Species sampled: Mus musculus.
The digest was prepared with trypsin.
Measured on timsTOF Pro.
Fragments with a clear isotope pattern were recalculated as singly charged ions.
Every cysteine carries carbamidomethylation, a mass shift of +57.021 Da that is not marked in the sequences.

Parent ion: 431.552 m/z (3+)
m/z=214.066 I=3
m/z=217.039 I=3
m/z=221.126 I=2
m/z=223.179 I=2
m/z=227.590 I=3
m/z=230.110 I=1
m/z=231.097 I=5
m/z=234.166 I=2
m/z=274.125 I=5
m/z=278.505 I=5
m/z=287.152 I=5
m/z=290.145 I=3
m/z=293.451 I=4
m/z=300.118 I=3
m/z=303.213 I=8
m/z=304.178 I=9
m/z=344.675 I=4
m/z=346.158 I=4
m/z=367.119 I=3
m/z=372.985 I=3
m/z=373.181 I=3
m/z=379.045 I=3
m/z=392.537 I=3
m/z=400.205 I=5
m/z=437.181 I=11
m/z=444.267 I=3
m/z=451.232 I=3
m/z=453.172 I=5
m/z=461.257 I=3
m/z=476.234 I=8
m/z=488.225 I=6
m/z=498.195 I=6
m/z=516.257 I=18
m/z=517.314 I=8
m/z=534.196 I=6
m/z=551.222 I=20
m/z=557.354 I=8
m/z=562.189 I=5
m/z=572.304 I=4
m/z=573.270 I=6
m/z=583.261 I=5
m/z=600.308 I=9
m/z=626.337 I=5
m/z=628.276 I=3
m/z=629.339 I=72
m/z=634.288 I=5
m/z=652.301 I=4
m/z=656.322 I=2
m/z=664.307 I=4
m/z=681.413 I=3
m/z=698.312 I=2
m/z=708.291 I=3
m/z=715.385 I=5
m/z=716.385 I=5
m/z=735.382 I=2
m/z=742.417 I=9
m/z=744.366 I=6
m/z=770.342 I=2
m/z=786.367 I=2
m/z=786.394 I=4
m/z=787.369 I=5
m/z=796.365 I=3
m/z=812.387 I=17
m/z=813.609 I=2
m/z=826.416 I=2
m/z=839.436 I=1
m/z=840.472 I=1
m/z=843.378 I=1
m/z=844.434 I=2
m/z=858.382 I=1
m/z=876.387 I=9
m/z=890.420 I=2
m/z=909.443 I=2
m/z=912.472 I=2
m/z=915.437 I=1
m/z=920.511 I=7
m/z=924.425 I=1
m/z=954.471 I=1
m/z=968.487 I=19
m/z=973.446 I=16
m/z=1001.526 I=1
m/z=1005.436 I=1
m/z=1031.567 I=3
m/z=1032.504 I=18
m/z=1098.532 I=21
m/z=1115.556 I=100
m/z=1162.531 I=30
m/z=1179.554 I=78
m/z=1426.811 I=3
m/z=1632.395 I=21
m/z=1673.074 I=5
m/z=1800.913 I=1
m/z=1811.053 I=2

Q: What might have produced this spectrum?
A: LFRPDLNM(ox)DR
Estimated confidence: 0.99
Alternatives: none

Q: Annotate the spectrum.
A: 290.145 = y2, 437.181 = y3, 551.222 = y4, 664.307 = y5, 876.387 = y7, 1179.554 = y9, 629.339 = b5, 742.417 = b6, 373.181 = y3-CH4SO, 534.196 = y4-NH3, 600.308 = y5-CH4SO, 812.387 = y7-CH4SO, 858.382 = y7-H2O, 968.487 = y8-CH4SO, 1115.556 = y9-CH4SO, 1162.531 = y9-NH3, 839.436 = b7-NH3, 516.257 = int FRPD